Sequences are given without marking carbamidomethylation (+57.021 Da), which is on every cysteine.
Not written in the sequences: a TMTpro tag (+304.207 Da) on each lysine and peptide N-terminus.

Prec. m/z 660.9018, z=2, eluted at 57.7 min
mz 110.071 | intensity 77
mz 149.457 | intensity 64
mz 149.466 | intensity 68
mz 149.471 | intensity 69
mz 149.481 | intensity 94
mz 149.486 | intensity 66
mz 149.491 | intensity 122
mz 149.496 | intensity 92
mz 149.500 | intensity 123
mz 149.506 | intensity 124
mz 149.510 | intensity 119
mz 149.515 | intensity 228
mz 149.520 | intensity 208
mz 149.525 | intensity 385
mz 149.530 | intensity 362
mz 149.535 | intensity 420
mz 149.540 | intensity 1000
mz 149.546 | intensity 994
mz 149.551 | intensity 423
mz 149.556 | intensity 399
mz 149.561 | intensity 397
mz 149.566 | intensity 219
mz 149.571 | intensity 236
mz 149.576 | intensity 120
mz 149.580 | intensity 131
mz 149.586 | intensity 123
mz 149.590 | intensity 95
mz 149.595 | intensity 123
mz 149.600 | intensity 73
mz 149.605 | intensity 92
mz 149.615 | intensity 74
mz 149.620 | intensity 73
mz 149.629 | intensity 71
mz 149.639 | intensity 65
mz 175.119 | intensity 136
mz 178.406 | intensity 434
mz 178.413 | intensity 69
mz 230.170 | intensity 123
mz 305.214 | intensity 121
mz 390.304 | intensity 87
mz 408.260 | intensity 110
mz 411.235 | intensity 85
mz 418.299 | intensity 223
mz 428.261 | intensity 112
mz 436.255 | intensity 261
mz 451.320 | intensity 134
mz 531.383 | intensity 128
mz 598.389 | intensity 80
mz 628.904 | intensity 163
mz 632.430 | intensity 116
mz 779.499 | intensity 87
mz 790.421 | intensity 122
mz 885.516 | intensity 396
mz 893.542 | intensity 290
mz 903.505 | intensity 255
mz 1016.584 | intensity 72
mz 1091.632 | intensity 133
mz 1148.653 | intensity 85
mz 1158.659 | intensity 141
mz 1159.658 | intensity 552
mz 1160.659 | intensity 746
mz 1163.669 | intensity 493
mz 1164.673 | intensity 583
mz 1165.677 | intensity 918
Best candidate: LITFNPVGR, probability 80%
Marked peaks: b5 893.54; y8 903.51; b1 418.30; y1 175.12; b2 531.38; y7 790.42; cleaved tag 305.21; b3 632.43; y4 428.26; b4 779.50; a1 390.30; y4-NH3 411.24

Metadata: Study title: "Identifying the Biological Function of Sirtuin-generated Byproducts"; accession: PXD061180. Material from Homo sapiens was analysed. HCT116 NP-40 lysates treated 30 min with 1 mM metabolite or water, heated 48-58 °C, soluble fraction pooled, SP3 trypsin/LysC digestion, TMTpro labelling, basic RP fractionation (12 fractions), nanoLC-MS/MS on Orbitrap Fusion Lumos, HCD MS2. Recorded for this sample: strain: HCT116; material: cell lysate; extract: soluble fraction after 48-58 °C heat gradient; multiplexed treatments: water control, O-acetyl-ADP-ribose, ADP-ribose, nicotinamide, NAD, AMP (1 mM each). The protease used was trypsin. Setup: Orbitrap Fusion Lumos, HCD.